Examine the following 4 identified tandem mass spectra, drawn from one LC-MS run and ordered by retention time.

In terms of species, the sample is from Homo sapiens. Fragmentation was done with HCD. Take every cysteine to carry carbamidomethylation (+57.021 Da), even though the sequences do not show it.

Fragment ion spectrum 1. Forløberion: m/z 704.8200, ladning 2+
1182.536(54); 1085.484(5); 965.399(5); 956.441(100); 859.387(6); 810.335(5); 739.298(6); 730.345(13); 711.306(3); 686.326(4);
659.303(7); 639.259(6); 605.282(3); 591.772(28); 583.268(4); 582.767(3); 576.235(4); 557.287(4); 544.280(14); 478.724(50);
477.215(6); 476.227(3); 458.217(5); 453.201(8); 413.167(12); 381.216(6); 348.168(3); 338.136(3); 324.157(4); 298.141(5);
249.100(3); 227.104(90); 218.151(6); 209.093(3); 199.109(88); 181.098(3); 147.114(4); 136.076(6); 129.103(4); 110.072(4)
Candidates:
* PEPEPEADYYAK (very high, 99%)
PTMs: none
Intensity explained: 90%
Peak labels:
  129.103 y1-H2O
  136.076 Y immonium
  147.114 y1
  199.109 a2
  209.093 b2-H2O
  218.151 y2
  227.104 b2
  298.141 internal PEA
  324.157 b3
  381.216 y3
  413.167 internal PEAD
  453.201 b4
  478.724 y8++
  544.280 y4
  576.235 internal PEADY
  582.767 y10-H2O++
  583.268 y10-H2O++ 13C
  591.772 y10++
  659.303 y5
  730.345 y6
  739.298 internal PEADYY
  859.387 y7
  956.441 y8
  1085.484 y9
  1182.536 y10

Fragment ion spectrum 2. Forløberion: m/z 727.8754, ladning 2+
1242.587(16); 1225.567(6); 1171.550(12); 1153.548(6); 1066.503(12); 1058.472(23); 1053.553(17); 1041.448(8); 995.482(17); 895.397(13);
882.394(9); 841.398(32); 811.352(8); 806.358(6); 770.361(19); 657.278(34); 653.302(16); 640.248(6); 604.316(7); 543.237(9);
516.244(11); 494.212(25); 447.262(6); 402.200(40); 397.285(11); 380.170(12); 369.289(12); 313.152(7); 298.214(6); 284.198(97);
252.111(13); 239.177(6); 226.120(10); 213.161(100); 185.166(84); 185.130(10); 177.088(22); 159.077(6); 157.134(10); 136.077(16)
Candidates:
* VLALYNQHNPGASA (very high, 99%)
PTMs: none
Intensity explained: 80%
Peak labels:
  136.077 Y immonium
  157.134 internal LA-CO
  159.077 y2-H2O
  177.088 y2
  185.130 internal LA
  185.166 a2
  213.161 b2
  226.120 internal PGA
  252.111 internal HN
  284.198 b3
  298.214 internal LAL
  313.152 internal PGAS
  369.289 a4
  380.170 internal NQH
  397.285 b4
  402.200 y5
  494.212 internal NQHN
  516.244 y6
  543.237 internal YNQH
  604.316 b11++
  653.302 y7
  895.397 y9
  1041.448 y10-NH3
  1053.553 b9
  1058.472 y10
  1153.548 y11-H2O
  1171.550 y11
  1225.567 y12-NH3
  1242.587 y12

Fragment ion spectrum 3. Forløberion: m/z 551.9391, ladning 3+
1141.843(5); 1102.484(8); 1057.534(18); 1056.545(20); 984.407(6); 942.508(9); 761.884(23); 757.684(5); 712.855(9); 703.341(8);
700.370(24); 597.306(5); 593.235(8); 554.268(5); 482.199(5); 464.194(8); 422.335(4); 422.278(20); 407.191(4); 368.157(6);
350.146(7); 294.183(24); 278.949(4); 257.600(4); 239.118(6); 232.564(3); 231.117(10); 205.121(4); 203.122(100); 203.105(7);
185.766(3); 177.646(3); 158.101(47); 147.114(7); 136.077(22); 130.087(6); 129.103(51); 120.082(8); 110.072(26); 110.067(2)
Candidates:
* MVETHNEIYDKFK (very high, 99%)
PTMs: none
Intensity explained: 71%
Peak labels:
  110.072 H immonium
  120.082 F immonium
  129.103 y1-H2O
  130.087 y1-NH3
  136.077 Y immonium
  147.114 y1
  203.122 a2
  231.117 b2
  294.183 y2
  350.146 internal ETH-H2O
  368.157 internal ETH
  422.278 y3
  482.199 internal ETHN
  554.268 internal YDKF
  597.306 y9++
  700.370 y5
  703.341 y11-H2O++
  761.884 y12++
  942.508 y7
  1056.545 y8

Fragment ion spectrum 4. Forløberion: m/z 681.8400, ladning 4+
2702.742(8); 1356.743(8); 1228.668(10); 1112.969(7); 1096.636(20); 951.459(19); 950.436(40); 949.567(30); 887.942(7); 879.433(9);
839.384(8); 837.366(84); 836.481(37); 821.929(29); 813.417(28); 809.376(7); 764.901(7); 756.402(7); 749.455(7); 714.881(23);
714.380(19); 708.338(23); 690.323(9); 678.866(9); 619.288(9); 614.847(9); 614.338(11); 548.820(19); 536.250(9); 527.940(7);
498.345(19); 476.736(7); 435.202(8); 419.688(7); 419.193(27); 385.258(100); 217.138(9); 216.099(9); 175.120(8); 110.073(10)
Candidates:
* PAHETTAELMNTAEMFLSNHIPLR with an M+1 precursor (high, 90%)
PTMs: none
Intensity explained: 66%
Peak labels:
  110.073 H immonium
  175.120 y1
  216.099 internal NT
  385.258 y3
  419.193 b8++
  435.202 b4
  498.345 y4
  536.250 b5
  548.820 y9++
  614.338 y10++
  619.288 b6-H2O
  678.866 y11++
  690.323 b7-H2O
  708.338 b7
  714.380 y12++
  714.881 y12++ 13C
  749.455 y6
  756.402 y13-NH3++
  764.901 y13++
  813.417 y14-NH3++
  821.929 y14++
  836.481 y7
  949.567 y8
  1096.636 y9